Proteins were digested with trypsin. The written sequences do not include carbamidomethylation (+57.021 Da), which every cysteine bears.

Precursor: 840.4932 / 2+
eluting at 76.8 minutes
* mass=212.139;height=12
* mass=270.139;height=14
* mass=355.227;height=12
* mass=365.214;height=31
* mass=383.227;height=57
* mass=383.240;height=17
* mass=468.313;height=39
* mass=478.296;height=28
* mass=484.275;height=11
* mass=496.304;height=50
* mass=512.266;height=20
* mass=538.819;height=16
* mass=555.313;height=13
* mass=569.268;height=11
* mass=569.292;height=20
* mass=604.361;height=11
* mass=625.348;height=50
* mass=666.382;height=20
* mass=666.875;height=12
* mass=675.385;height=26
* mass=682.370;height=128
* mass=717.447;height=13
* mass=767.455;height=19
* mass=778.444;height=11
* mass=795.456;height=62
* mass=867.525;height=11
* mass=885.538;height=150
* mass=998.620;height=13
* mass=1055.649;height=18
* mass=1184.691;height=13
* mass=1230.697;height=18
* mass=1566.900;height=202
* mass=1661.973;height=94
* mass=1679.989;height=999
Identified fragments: {"604.36": "y6+", "717.45": "y7+ +I", "885.54": "y9+ +PA", "998.62": "y10+ +L", "1055.65": "y11+ +G", "1184.69": "y12+ +E", "1566.90": "y16+", "383.23": "b4+", "496.30": "b5+ +L", "625.35": "b6+ +E", "682.37": "b7+ +G", "795.46": "b8+ +L", "867.53": "y9-H2O+", "365.21": "b4-H2O+", "478.30": "b5-H2O+", "1230.70": "b13-H2O+", "468.31": "a5+", "1679.99": "p+", "512.27": "internal PATLE", "555.31": "internal PAITAT", "569.29": "internal PATLEG"}
Possible sequences:
1. IPATLEGLPAITATLAK (confident)
PTMs: none
Calculated monoisotopic mass: 1678.9869 Da
Mass error: -9.0 ppm
Explained intensity: 88%
Cleavages seen: 8 of 16
Observed mass: 1678.972 Da
Order taken from the database: P2-T4, P9-A10, T12-K17